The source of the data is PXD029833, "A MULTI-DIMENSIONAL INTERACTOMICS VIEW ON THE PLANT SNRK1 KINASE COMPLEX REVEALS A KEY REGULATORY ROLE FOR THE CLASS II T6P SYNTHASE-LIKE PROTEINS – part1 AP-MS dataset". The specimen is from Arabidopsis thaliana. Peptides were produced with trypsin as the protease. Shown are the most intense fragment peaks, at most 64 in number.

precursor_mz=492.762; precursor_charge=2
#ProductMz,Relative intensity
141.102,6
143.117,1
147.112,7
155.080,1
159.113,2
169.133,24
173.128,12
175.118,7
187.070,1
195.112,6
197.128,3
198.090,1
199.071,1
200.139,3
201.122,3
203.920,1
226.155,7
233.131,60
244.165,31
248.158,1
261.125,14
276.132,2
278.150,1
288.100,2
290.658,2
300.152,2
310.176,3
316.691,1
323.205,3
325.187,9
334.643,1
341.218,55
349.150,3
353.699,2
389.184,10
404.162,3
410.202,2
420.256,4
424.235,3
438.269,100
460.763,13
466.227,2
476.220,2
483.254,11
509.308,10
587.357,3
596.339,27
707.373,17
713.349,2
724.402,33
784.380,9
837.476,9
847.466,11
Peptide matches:
1. M(ox)LQSAPPPK (high)
Modified residues: oxidation on M1 | Matched intensity: 78% | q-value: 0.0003 | Measured neutral mass: 983.509 Da | Residues whose order the peaks leave open: none
Interpreted peaks:
147.112	y1
244.165	y2
341.218	y3
438.269	y4
509.308	y5
596.339	y6
724.402	y7
837.476	y8
261.125	b2
389.184	b3
476.220	b4
226.155	y2-H2O
323.205	y3-H2O
420.256	y4-H2O
707.373	y7-NH3
353.699	y7-H2O++
197.128	b2-CH4SO
325.187	b3-CH4SO
483.254	b5-CH4SO
233.131	a2
460.763	parent-CH4SO++
195.112	PP internal